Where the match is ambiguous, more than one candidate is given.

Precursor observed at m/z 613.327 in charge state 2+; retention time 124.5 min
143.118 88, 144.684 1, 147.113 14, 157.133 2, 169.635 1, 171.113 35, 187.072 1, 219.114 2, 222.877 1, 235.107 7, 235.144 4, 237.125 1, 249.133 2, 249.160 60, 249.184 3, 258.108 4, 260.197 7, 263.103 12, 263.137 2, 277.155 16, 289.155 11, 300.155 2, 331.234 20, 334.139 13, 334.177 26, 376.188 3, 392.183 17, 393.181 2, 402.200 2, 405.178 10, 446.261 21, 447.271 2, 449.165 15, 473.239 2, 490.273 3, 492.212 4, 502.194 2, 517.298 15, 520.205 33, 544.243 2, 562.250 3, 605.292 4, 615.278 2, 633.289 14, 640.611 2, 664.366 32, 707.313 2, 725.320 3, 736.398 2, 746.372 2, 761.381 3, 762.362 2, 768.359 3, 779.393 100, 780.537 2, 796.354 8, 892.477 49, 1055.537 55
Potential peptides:
1) AVYLDFADAIK | 0.99
Elemental formula: C58H88N12O17
Monoisotopic mass: 1224.6390 Da
Matched intensity: 84%
Bond coverage: 9 of 10
Taxon: Bdellovibrio bacteriovorus
Observed mass: 1224.639 Da
Annotated peaks: a2 = 143.118 | y1 = 147.113 | b2 = 171.113 | int AD = 187.072 | int FA = 219.114 | int DF-CO = 235.107 | int VY-CO = 235.144 | int YL-CO = 249.160 | int ADA = 258.108 | y2 = 260.197 | int DF = 263.103 | int VY = 263.137 | int YL = 277.155 | int DAI = 300.155 | y3 = 331.234 | int DFA = 334.139 | b3 = 334.177 | int LDF = 376.188 | int YLD = 392.183 | int FADA = 405.178 | y4 = 446.261 | int DFAD = 449.165 | y5 = 517.298 | y6 = 664.366 | y7-H2O = 761.381 | y7-NH3 = 762.362 | y7 = 779.393 | y8 = 892.477 | y9 = 1055.537

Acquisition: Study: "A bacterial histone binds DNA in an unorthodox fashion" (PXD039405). Sample conditions: organism: Bdellovibrio bacteriovorus; material: cells; extract: whole cell extract; method: Q Exactive, HCD, 120 min gradient. The enzyme used for digestion was trypsin. The data were collected using HCD fragmentation.